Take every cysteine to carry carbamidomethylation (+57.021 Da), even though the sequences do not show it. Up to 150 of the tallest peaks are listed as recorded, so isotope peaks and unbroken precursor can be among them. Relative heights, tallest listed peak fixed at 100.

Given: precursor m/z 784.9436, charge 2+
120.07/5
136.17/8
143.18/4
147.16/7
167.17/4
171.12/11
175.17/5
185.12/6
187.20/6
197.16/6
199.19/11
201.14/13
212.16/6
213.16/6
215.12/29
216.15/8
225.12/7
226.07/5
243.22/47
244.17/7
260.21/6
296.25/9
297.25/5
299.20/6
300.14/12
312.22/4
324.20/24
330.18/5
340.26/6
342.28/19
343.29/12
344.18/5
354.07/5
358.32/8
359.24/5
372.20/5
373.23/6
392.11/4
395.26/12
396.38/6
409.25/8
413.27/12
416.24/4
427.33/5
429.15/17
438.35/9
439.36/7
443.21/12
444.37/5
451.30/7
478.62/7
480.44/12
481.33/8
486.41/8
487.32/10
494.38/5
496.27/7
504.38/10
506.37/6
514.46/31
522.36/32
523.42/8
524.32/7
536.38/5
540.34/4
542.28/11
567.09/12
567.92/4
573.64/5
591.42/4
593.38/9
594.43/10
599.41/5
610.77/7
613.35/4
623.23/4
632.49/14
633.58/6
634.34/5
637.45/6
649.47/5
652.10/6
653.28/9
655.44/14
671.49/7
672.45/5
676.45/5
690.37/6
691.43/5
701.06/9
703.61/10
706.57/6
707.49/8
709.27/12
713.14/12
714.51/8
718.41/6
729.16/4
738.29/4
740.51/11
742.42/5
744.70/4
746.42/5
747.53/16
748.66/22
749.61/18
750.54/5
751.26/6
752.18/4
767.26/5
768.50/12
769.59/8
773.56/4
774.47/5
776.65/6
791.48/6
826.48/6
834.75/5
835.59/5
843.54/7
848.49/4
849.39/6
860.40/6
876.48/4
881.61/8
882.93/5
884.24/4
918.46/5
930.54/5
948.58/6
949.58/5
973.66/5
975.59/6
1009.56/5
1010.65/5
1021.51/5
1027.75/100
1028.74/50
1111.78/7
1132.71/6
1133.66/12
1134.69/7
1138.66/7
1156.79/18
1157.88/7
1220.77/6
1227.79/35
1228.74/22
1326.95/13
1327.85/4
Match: ELVAEPSEDILLLK
How sure: secure
Mods: none
Molecular formula: C71H121N15O24
Calculated mass: 1567.8709 Da
Precursor mass error: +1.1 ppm
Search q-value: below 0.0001
Protein match: Uncharacterized protein (TGME49_291650, S8G8L9)
Protein positions: 88-101
Species: Toxoplasma gondii
Observed mass: 1567.873 Da
Order taken from the database: E1-L2, P6-S7, D9-I10
Fragment ions:
147.16  y1
215.12  a2
243.22  b2
260.21  y2
324.20  b3-18
342.28  b3
395.26  b4-18
413.27  b4
486.41  y4
514.46  y9^2
542.28  b5
714.51  y6
843.54  y7
1010.65  y9-17
1027.75  y9
1028.74  y9 M+1
1156.79  y10
1157.88  y10 M+1
1227.79  y11
1228.74  y11 M+1
1326.95  y12
1327.85  y12 M+1

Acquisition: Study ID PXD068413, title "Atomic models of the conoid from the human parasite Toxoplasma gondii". The sample originates from Toxoplasma gondii. Protease: trypsin. Data acquired on Orbitrap Eclipse. Low-resolution MS/MS; allow 0.5 m/z on fragment masses.